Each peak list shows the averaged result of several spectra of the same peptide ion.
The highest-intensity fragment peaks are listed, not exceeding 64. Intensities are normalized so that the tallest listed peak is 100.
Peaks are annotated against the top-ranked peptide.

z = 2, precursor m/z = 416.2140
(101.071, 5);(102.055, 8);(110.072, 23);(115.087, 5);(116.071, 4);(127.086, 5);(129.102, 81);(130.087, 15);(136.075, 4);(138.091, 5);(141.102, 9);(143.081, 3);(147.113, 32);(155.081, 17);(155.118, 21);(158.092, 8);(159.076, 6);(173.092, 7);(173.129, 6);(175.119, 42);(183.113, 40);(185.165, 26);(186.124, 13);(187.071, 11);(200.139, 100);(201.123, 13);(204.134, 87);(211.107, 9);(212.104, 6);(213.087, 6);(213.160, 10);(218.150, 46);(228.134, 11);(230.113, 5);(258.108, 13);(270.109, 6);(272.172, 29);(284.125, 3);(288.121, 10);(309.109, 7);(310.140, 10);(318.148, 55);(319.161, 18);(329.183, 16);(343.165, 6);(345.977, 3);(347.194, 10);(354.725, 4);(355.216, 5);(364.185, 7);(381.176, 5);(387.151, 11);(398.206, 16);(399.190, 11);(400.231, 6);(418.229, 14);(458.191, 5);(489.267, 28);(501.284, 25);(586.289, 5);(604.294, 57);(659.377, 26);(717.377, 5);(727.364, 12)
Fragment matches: 147.113 -> y1 +K, 218.150 -> y2 +A, 347.194 -> y3 +E, 418.229 -> y4 +A, 489.267 -> y5 +A, 604.294 -> y6 +D, 717.377 -> y7 +L, 228.134 -> b2 +NL, 343.165 -> b3 +D, 129.102 -> y1-18, 130.087 -> y1-17, 201.123 -> y2-17, 329.183 -> y3-18, 586.289 -> y6-18, 211.107 -> b2-17, 200.139 -> a2, 258.108 -> internal-DAA, 387.151 -> internal-DAAE, 102.055 -> E immonium
Potential peptides:
1) NLDAAEAK, probability 0.99
Formula: C34H58N10O14
Monoisotopic mass: 830.4134 Da
Explained intensity: 43%
Cleavages seen: 7 of 7
From protein: N-acetylmuramic acid 6-phosphate etherase (murQ, P76535)
Location: 274-281

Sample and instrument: This one is from Escherichia coli. For these spectra the fragmentation method was HCD.